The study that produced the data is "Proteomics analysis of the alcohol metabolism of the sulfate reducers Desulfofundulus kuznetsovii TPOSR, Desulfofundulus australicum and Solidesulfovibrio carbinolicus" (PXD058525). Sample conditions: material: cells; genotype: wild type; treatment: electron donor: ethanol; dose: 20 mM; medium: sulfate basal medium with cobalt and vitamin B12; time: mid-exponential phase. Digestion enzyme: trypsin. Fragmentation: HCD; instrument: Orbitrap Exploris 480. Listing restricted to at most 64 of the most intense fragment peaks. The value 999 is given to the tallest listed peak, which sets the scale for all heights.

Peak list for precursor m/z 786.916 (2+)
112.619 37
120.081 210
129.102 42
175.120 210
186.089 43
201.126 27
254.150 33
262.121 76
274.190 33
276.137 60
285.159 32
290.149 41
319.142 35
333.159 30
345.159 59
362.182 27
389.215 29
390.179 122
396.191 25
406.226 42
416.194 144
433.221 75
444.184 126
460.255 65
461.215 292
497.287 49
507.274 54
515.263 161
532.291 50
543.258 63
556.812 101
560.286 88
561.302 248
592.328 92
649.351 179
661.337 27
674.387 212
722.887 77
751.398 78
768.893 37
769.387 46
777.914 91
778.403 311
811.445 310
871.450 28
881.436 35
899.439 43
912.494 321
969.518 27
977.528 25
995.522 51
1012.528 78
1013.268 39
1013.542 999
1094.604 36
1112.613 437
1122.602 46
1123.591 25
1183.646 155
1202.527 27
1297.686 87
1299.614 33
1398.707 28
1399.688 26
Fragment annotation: y9 (1013.542), y10 (1112.613), y8 (912.494), precursor-NH3++ (778.403), y7 (811.445), b5 (461.215), y5 (561.302), y6 (674.387), y1 (175.120), imm. F (120.081), y12++ (649.351), y11 (1183.646), b4 (390.179), y10++ (556.812), y11++ (592.328), precursor-H2O++ (777.914), b6 (560.286), y12 (1297.686), y14++ (751.398), b10 (1012.528), y13++ (722.887), internal FN (262.121), a5 (433.221), y4 (460.255), b6-NH3 (543.258), b3 (276.137), y9++ (507.274), y9-H2O (995.522), a6 (532.291), b9 (899.439), internal NA (186.089), y7++ (406.226), y2 (290.149), y10-H2O (1094.604), b9-H2O (881.436), internal GFN (319.142), internal NAV (285.159), internal FNA (333.159), y3 (389.215), a9 (871.450), b14 (1398.707), internal VT (201.126), b7 (661.337), a4 (362.182)
Rank 1: AGFNAVTTHITAVDR
P(correct): 0.99
Elemental formula: C68H109N21O22
Explained intensity: 85%
Cleavages seen: 14 of 14
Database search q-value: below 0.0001
From protein: Pyridine nucleotide-disulfide oxidoreductase (C3Y92_14575, A0A4P6HMG7)
Protein positions: 360-374
Precursor neutral mass: 1571.817 Da
Residues the ladder does not order: none